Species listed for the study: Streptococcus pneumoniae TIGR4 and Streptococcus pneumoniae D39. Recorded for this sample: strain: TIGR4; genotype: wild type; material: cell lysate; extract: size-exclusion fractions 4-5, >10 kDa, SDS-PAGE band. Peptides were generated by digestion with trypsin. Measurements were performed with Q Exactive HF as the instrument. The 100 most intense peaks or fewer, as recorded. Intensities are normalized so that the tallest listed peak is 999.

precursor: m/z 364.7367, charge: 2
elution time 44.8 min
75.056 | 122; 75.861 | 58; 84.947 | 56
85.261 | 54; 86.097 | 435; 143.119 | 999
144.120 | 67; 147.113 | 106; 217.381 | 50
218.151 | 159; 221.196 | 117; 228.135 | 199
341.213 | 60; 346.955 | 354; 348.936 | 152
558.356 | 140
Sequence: GIGGLLAK (probable, 95%)
PTMs: none; Formula: C33H61N9O9; Theoretical neutral mass: 727.4592 Da; Error: -0.5 ppm; Share of listed intensity explained: 65%; Bond coverage: 4 of 7; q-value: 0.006
Matched peaks: 143.119 -> a2, 86.097 -> Imm-L/I, 228.135 -> b3, 218.151 -> y2, 558.356 -> y6, 147.113 -> y1